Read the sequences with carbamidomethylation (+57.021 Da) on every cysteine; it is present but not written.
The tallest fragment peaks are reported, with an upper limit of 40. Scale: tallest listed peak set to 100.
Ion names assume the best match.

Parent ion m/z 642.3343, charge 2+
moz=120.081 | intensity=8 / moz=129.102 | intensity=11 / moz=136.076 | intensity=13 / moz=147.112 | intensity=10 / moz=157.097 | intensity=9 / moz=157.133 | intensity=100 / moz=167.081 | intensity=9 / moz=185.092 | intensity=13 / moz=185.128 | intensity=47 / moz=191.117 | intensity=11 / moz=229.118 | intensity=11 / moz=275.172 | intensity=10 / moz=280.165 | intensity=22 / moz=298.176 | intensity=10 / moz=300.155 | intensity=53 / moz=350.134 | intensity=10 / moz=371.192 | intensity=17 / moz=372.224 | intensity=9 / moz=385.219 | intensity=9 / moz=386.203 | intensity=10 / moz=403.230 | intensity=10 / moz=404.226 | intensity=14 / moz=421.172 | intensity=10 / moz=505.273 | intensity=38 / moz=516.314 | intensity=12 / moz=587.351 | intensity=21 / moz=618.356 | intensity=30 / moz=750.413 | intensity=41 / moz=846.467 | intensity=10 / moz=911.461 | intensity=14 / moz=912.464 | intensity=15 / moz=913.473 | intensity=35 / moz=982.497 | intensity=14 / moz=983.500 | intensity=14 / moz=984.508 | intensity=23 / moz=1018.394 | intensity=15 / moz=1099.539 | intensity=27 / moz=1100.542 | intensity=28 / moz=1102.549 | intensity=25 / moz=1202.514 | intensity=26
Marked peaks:
y1 +K: 147.112
y2 +Q: 275.172
y3 +Q: 403.230
y4 +L: 516.314
y5 +A: 587.351
y6 +Y: 750.413
y7 +Y: 913.473
y8 +A: 984.508
y9 +D: 1099.539
b2 +AL: 185.128
b3 +D: 300.155
b4 +A: 371.192
y1-H2O: 129.102
y3-H2O: 385.219
y3-NH3: 386.203
a2: 157.133
internal LD: 229.118
internal DAY: 350.134
imm Y: 136.076
y9 iso1: 1100.542
Interpretation: ALDAYYALQQK
P(correct): 99%
Other candidates: nothing close
Mods: none
Theoretical neutral mass: 1282.6558 Da
Error: -1.3 ppm
Backbone bonds with an ion: 9 of 10
Protein match: Periplasmic chaperone PpiD (ppiD, P0ADY1)
Location: 380-390
Precursor neutral mass: 1282.654 Da

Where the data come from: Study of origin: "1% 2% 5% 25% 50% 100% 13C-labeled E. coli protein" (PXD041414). The sample is from Escherichia coli. Recorded for this sample: material: cells; medium: M9 minimal medium with glucose; extract: TCA-acetone protein extract, FASP tryptic digest; treatment: 13C-glucose labelling; dose: 5% 13C atom abundance. Protease used: trypsin. The mass spectrometer used was Orbitrap Fusion, with HCD as the fragmentation method.